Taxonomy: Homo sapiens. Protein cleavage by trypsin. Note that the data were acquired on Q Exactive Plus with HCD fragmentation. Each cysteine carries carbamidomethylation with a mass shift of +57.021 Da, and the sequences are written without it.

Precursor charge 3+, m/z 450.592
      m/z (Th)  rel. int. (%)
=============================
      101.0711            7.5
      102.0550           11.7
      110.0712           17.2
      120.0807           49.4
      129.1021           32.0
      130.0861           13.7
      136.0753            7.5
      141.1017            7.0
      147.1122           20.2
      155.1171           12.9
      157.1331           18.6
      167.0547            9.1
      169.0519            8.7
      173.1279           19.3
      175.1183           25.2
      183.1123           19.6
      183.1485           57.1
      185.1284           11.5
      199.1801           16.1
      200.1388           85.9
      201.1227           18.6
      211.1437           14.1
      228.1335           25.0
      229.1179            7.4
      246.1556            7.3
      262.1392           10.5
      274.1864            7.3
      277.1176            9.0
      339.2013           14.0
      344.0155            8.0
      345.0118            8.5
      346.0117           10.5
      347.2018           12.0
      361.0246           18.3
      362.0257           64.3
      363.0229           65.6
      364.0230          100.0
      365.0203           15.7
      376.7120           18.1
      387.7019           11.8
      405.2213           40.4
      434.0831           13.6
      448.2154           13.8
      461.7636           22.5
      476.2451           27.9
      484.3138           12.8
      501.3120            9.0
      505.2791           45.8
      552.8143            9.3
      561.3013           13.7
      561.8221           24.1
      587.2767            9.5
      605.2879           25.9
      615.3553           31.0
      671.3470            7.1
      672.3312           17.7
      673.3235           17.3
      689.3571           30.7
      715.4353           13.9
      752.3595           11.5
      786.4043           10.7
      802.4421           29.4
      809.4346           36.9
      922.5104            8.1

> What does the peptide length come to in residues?
12 residues.

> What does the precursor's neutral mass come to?
M = (m/z − 1.00728) × 3 = 1348.754 Da.

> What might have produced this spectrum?
1) NLLSLGHNNIVR - 99%

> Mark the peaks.
mz,ion
200.1388,a2
505.2791,y9++
405.2213,y7++
809.4346,y7
615.3553,y5
175.1183,y1
228.1335,b2
561.8221,y10++
461.7636,y8++
376.7120,y6++
110.0712,imm H
552.8143,y10-H2O++
501.3120,y4
922.5104,y8
274.1864,y2

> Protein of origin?
Cleavage stimulation factor subunit 1 (CSTF1, Q05048), residues 390 to 401.

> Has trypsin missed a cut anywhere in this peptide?
Missed cleavages: none.

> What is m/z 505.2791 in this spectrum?
That's y9++ at m/z 505.2791, in other words the last 9 residues (SLGHNNIVR), charge 2+.